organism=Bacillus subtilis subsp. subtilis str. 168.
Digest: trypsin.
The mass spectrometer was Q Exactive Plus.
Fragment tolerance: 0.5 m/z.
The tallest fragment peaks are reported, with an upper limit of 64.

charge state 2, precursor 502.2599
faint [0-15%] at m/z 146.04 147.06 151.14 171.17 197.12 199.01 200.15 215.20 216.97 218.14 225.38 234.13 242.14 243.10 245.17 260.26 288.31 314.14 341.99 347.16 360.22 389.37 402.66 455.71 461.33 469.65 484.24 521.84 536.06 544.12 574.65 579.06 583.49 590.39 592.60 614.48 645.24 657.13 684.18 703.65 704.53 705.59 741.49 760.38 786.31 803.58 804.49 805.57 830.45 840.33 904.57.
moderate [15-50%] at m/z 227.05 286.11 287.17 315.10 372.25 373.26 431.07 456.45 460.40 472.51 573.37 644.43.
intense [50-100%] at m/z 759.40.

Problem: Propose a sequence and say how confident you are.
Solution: (+42.01)-MADAILEAK 0.85

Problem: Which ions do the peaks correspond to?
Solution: 147.06 y1, 218.14 y2, 347.16 y3, 460.40 y4, 573.37 y5, 287.17 y5²⁺, 644.43 y6, 759.40 y7, 830.45 y8, 245.17 b2, 360.22 b3, 431.07 b4, 544.12 b5, 786.31 b7, 741.49 y7-H2O, 227.05 b2-H2O, 146.04 a1, 645.24 y6+i, 760.38 y7+i

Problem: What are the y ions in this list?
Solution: y1, y2, y3, y4, y5, y6, y7 and y8.

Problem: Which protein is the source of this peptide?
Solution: Small ribosomal subunit protein uS2 (rpsB, P21464), residues 217 to 225.

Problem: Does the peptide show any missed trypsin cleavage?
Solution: No missed cleavages.

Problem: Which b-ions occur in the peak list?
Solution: b2, b3, b4, b5 and b7.